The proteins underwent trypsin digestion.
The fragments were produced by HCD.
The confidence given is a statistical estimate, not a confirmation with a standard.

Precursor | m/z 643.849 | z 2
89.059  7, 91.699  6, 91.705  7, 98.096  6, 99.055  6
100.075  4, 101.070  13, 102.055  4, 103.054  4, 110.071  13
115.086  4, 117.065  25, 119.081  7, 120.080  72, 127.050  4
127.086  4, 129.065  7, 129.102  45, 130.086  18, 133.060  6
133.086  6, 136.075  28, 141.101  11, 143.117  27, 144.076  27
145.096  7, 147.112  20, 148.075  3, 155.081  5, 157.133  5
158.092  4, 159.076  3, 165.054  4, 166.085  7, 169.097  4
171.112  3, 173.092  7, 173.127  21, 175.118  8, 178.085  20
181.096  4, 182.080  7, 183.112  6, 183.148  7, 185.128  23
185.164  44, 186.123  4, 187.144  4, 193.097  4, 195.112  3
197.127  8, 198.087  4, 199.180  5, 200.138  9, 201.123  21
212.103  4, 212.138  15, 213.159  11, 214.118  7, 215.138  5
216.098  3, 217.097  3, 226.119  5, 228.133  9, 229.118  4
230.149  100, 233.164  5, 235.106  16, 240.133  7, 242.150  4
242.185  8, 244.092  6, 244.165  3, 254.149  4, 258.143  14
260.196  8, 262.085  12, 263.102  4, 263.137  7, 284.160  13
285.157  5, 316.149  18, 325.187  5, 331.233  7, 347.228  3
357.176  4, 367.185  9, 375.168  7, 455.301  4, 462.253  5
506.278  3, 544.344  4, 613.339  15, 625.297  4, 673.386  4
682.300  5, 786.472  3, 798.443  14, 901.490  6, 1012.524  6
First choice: [+57.0215]-SIQDIENVALK
Est. probability: 0.70
Peak assignments: 230.149 (a2); 129.102 (y1-H2O); 117.065 (a1); 147.112 (y1); 130.086 (y1-NH3); 258.143 (b2); 101.070 (imm Q); 260.196 (y2); 242.185 (y2-H2O); 240.133 (b2-H2O); 331.233 (y3); 901.490 (y8); 1012.524 (y9-NH3); 285.157 (NVA internal); 544.344 (y5); 673.386 (y6); 102.055 (imm E); 357.176 (IQD internal); 786.472 (y7); 506.278 (y9-H2O^2+)